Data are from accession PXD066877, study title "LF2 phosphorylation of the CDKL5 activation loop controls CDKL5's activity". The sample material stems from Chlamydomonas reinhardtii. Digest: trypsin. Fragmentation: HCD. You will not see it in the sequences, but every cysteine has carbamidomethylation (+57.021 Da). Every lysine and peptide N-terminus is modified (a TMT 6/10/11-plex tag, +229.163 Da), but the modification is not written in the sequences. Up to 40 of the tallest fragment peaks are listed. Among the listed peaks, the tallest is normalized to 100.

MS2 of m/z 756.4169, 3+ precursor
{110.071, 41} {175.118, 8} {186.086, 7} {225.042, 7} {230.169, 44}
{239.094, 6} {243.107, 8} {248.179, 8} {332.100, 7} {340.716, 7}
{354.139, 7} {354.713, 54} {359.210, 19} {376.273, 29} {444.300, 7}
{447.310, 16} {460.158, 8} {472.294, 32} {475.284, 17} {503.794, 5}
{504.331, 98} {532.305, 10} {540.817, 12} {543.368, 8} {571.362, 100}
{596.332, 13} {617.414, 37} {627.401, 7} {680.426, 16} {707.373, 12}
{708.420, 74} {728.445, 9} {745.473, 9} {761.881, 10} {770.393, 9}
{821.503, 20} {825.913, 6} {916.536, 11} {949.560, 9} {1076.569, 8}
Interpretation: EIVHIQGGQCGNQIGAK
Estimated probability: 99%
Molecular formula: C91[13C]8H165N27[15N]2O29S | Calculated monoisotopic mass: 2266.2258 Da | Explained intensity: 90% | Backbone bonds with an ion: 15 of 16 | Protein: Tubulin beta-1/beta-2 chain (TUBB1, P04690) | Location: 3-19 | Stretches of unproven order: G11-N12
Annotated peaks:
{110.071, 41}(imm(H)) {175.118, 8}(unassigned) {186.086, 7}(internal QG) {225.042, 7}(unassigned) {230.169, 44}(tag ion)
{239.094, 6}(unassigned) {243.107, 8}(internal NQ) {248.179, 8}(unassigned) {332.100, 7}(internal CGN) {340.716, 7}(unassigned)
{354.139, 7}(unassigned) {354.713, 54}(b4^2) {359.210, 19}(b1) {376.273, 29}(y1) {444.300, 7}(a2)
{447.310, 16}(y2) {460.158, 8}(internal QCGN) {472.294, 32}(b2) {475.284, 17}(b6^2) {503.794, 5}(b7^2)
{504.331, 98}(y3) {532.305, 10}(b8^2) {540.817, 12}(unassigned) {543.368, 8}(a3) {571.362, 100}(b3)
{596.332, 13}(b9^2) {617.414, 37}(y4) {627.401, 7}(unassigned) {680.426, 16}(a4) {707.373, 12}(unassigned)
{708.420, 74}(b4) {728.445, 9}(y5-NH3) {745.473, 9}(y5) {761.881, 10}(b12^2) {770.393, 9}(unassigned)
{821.503, 20}(b5) {825.913, 6}(b13^2) {916.536, 11}(y7) {949.560, 9}(b6) {1076.569, 8}(y8)